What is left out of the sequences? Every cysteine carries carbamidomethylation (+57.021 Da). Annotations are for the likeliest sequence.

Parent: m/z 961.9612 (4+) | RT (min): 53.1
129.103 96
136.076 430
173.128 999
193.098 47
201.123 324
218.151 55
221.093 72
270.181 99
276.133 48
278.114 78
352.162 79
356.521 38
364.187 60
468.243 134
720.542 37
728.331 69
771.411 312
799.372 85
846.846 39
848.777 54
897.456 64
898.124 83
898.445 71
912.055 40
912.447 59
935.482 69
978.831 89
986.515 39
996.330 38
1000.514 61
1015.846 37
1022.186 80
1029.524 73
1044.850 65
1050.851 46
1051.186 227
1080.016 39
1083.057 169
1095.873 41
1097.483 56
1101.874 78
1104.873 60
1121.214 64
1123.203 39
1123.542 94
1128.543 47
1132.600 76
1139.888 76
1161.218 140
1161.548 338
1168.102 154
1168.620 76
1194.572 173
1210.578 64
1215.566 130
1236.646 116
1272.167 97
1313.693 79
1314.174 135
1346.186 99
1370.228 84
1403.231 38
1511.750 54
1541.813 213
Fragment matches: 218.151: y2, 468.243: y4, 728.331: y6, 799.372: y7, 898.445: y8, 1083.057: y20^2, 1132.600: y21^2, 1168.102: y22^2, 1236.646: y23^2, 1272.167: y24^2, 978.831: y27^3, 1050.851: y29^3, 1123.203: y31^3, 1161.218: y33^3, 1215.566: y34^3, 201.123: b2, 364.187: b3, 129.103: y1-18, 173.128: a2, 193.098: internal YG-28, 221.093: internal YG, 278.114: internal YGG, 136.076: immonium Y, 1123.542: y31^3 M+1, 1161.548: y33^3 M+1
Peptide matches:
- TVYGGGCSEM(ox)LMAHAVTQLANRTPGKEAVAMESYAK [50%]
- TVYGGGCSEMLM(ox)AHAVTQLANRTPGKEAVAMESYAK [40%]
The doubt is over which residue is modified.
Protein match: T-complex protein 1 subunit beta (CCT2, P78371)
Location: 406-441
Organism: Homo sapiens
Measured neutral mass: 3843.816 Da

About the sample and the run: This sample is of Homo sapiens origin. Proteolytic enzyme: trypsin. How were the ions fragmented? By HCD.